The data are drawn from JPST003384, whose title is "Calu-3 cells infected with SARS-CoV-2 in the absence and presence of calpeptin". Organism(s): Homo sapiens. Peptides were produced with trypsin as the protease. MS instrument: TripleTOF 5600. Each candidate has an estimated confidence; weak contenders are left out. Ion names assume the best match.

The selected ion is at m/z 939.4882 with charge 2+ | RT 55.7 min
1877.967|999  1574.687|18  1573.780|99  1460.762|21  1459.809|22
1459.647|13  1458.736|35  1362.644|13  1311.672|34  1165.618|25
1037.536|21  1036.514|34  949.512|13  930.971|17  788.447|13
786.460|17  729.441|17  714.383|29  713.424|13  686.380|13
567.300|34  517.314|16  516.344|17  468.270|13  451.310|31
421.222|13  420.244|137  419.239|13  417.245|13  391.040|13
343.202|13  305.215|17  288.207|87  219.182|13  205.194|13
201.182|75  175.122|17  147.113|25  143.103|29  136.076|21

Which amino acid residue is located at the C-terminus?
Arginine (R)

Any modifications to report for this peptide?
Yes, the peptide carries an iTRAQ 8-plex tag on the N-terminus.

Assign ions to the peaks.
175.122 y1
288.207 y2
417.245 y3
786.460 y7
949.512 y8
1311.672 y11
1458.736 y12
420.244 b1
567.300 b2
714.383 b3
1362.644 b9
686.380 a3
930.971 parent-NH3 2+
1877.967 parent
136.076 imm(Y)
305.215 intact tag

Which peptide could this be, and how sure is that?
{"(itraq8)-DFFQSYGNVVELR": "firm"}

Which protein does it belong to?
Ras GTPase-activating protein-binding protein 1 (G3BP1, Q13283), residues 358 to 370.

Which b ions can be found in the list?
b1, b2, b3 and b9.

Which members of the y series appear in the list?
y1, y2, y3, y7, y8, y11 and y12.